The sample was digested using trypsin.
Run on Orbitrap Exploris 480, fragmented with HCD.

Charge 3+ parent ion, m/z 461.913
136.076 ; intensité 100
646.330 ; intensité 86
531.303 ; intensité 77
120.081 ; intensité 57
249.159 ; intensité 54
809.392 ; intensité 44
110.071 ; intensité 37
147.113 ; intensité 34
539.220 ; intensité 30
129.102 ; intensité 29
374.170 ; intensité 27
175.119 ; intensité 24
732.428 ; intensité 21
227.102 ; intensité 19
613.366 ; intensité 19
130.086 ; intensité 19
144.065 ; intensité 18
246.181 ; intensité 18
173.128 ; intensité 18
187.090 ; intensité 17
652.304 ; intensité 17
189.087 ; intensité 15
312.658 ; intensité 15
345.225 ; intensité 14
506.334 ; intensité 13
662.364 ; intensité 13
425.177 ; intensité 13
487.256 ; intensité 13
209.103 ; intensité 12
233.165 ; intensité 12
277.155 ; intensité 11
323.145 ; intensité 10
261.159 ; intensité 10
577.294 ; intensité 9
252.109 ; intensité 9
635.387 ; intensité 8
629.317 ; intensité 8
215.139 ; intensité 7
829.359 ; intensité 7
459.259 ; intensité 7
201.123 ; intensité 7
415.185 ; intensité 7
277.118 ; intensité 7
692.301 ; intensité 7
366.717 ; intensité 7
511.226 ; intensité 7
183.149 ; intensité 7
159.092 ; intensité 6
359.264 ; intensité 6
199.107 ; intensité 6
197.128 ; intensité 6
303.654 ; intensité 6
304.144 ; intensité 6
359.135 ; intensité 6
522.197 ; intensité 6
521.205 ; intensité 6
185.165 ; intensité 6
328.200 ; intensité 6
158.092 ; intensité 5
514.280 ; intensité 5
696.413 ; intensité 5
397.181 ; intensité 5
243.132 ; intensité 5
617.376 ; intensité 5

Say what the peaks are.
imm(F) 120.081 | imm(H) 110.071 | y1 147.113 | b5 539.220 | y1-H2O 129.102 | internal PEF 374.170 | y6 732.428 | y1-NH3 130.086 | y2 246.181 | b6 652.304 | a2 189.087 | y4 506.334 | b4 425.177 | internal LPEF 487.256 | internal AHN 323.145 | y6^2 366.717 | a5 511.226 | y3 359.264 | b5-NH3 522.197 | b5-H2O 521.205 | a4 397.181

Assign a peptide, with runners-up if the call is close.
DTAHNLPEFIVK
Posterior probability: 0.99

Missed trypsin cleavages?
Zero.

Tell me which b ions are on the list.
b4, b5 and b6.

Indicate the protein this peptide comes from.
Plexin-B2 (Plxnb2, B2RXS4), residues 1169 to 1180; the same sequence is also encoded elsewhere (other genes: 1).